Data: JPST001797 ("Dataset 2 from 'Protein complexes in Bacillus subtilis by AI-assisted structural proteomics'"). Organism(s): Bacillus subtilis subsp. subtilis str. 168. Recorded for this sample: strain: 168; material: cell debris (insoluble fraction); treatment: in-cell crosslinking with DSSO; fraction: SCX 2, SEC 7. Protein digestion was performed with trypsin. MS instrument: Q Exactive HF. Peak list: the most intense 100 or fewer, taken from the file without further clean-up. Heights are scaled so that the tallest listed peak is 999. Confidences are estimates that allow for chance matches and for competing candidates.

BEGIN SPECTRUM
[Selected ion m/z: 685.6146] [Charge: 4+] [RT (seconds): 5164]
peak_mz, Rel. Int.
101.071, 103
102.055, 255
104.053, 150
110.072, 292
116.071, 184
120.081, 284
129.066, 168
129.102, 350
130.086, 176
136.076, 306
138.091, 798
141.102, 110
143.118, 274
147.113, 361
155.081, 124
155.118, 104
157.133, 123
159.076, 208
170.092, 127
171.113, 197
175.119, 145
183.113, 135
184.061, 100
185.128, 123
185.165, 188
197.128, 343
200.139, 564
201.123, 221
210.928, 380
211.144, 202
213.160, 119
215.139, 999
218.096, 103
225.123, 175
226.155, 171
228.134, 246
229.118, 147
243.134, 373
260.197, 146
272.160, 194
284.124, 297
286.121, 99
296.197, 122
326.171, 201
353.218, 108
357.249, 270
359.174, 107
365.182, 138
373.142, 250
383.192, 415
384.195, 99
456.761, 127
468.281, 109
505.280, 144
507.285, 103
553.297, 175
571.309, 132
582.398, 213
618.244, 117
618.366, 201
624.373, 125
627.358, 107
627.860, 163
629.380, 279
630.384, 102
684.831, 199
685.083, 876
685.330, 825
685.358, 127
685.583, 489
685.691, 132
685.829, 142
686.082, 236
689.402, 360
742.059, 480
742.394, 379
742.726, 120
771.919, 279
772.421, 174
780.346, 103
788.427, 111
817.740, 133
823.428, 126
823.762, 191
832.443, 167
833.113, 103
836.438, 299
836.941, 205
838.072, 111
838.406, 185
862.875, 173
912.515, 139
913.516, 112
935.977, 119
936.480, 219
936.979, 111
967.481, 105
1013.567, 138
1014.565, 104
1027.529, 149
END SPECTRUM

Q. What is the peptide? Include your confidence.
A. TGLPTELDLQEPERVADSVALMNLK - high, 90%

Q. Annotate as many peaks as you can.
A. 101.071 imm Q; 102.055 imm E; 104.053 imm M; 129.102 y1-H2O; 130.086 y1-NH3; 147.113 y1; 159.076 b2; 260.197 y2; 272.160 b3; 505.280 y4; 618.366 y5; 689.402 y6; 771.919 y14^2; 772.421 y14^2 iso1; 823.428 y22^3; 823.762 y22^3 iso1; 836.438 y15^2; 836.941 y15^2 iso1; 967.481 b18-H2O^2

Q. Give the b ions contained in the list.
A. b2 and b3.

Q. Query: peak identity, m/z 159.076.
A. m/z 159.076 is labelled b2, which refers to the first 2 residues (TG), charge 1+.

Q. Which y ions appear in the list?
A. y1, y2, y4, y5, y6, y14, y15 and y22.